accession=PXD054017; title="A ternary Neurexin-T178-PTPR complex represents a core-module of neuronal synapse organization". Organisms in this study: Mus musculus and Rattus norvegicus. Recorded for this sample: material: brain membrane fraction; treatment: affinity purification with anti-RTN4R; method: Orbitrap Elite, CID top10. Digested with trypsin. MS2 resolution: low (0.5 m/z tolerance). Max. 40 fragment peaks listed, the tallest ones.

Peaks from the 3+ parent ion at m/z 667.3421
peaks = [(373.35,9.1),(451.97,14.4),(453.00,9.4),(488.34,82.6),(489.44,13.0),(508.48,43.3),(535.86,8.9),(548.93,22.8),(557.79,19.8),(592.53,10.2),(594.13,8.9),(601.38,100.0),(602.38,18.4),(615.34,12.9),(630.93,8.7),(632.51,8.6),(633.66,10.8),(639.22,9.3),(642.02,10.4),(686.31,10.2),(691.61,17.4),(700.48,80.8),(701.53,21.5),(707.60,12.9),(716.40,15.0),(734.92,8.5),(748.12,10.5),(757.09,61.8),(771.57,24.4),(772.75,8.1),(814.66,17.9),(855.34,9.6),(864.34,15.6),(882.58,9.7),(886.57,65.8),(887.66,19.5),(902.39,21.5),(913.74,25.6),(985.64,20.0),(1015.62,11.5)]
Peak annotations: y3 +VVR = 373.35 | y4 +D = 488.34 | y5 +L = 601.38 | y6 +V = 700.48 | y7 +A = 771.57 | y8 +D = 886.57 | y9 +V = 985.64 | b7 = 716.40 | b8 +E(+57.02) = 902.39 | b8 2+ = 451.97 | b9 +L = 1015.62 | b9 2+ = 508.48 | b10 2+ +V = 557.79 | b11 2+ +D = 615.34 | b14 2+ +AVL = 757.09 | b15 2+ +D = 814.66 | b17 2+ +VV = 913.74 | b10-H2O 2+ = 548.93 | b12-H2O 2+ = 642.02 | b13-H2O 2+ = 691.61 | b14-H2O 2+ = 748.12 | y4 isotope = 489.44 | y5 isotope = 602.38 | y6 isotope = 701.53 | y7 isotope = 772.75 | y8 isotope = 887.66
Match: GHYTEGAE(+57.02)LVDAVLDVVR
How sure: 50%
Other possibilities: GH(+57.02)YTEGAELVDAVLDVVR, probability 25%; GHYTE(+57.02)GAELVDAVLDVVR, probability 10%
Source protein: Tubulin beta-4A chain (Tubb4a, Q9D6F9); Protein's organism: Mus musculus; Observed mass: 1999.004 Da